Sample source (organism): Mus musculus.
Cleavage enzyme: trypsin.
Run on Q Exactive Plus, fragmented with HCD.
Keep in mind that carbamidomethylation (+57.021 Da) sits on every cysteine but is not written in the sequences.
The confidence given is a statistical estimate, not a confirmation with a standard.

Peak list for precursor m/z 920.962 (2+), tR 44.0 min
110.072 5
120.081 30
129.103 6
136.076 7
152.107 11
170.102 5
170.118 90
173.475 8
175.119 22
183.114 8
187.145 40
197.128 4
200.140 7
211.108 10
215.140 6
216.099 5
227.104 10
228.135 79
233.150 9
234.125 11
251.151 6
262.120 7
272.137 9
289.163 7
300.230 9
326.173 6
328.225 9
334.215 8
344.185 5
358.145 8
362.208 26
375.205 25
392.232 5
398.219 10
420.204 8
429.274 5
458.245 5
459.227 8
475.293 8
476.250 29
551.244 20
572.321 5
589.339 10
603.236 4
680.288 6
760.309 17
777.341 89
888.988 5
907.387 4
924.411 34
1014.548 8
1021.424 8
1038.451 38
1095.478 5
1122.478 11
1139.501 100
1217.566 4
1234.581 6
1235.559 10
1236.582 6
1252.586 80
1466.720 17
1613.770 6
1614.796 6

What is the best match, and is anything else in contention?
INFK(hib)LTNFPEMMNR, probability 0.90

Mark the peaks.
imm F = 120.081; y1 = 175.119; internal-LT-CO = 187.145; internal-LT-H2O = 197.128; a2 = 200.140; b2-NH3 = 211.108; internal-LT = 215.140; internal-TN = 216.099; internal-PE = 227.104; b2 = 228.135; internal-NF-CO = 234.125; internal-NF = 262.120; y2-NH3 = 272.137; y2 = 289.163; internal-K(hib)L-CO = 300.230; internal-K(hib)L = 328.225; internal-FK(hib)-CO = 334.215; internal-PEM = 358.145; internal-FK(hib) = 362.208; b3 = 375.205; y3 = 420.204; internal-K(hib)LT = 429.274; internal-FK(hib)L = 475.293; internal-NFK(hib) = 476.250; y4 = 551.244; b9-H2O^2+ = 572.321; b4 = 589.339; y5 = 680.288; y6-NH3 = 760.309; y6 = 777.341; y7-NH3 = 907.387; y7 = 924.411; y8-NH3 = 1021.424; y8 = 1038.451; y9-NH3 = 1122.478; y9 = 1139.501; y10-H2O = 1234.581; y10-NH3 = 1235.559; y10 = 1252.586; y11 = 1466.720

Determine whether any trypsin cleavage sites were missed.
Missed cleavages: none.